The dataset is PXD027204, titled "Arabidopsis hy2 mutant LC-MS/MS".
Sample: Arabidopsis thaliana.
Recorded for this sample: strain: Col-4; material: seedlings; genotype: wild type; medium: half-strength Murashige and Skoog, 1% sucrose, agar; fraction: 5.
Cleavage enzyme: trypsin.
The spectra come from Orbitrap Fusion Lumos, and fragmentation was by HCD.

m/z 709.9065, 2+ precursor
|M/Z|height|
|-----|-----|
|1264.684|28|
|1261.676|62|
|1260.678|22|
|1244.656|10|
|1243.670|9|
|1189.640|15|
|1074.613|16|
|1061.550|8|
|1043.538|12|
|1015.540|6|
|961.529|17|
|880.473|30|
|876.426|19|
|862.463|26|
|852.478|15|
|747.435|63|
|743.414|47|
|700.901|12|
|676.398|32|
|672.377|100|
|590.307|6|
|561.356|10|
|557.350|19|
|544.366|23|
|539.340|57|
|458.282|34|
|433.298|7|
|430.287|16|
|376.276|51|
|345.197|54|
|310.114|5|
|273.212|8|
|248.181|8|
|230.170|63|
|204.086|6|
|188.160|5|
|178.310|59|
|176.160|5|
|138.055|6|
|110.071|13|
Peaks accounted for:
b4: 672.377
intact tag: 230.170
y4: 747.435
y2: 539.340
b1: 345.197
y1: 376.276
b5: 743.414
b2: 458.282
y3: 676.398
b6: 880.473
y5: 862.463
b3: 557.350
y6: 961.529
a2: 430.287
y7: 1074.613
a6: 852.478
immonium H: 110.071
b7: 1043.538
prec-H2O 2+: 700.901
a7: 1015.540
Top hit: (+229.16)-DIVDAHYK(+229.16)
Probability: 99%
Formula: C59[13C]8H105N13[15N]2O18; Calculated mass: 1417.7971 Da; Precursor mass error: +0.9 ppm; Explained intensity: 68%; Cleavages seen: 7 of 7; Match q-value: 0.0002; Observed mass: 1417.798 Da; Stretches of unproven order: none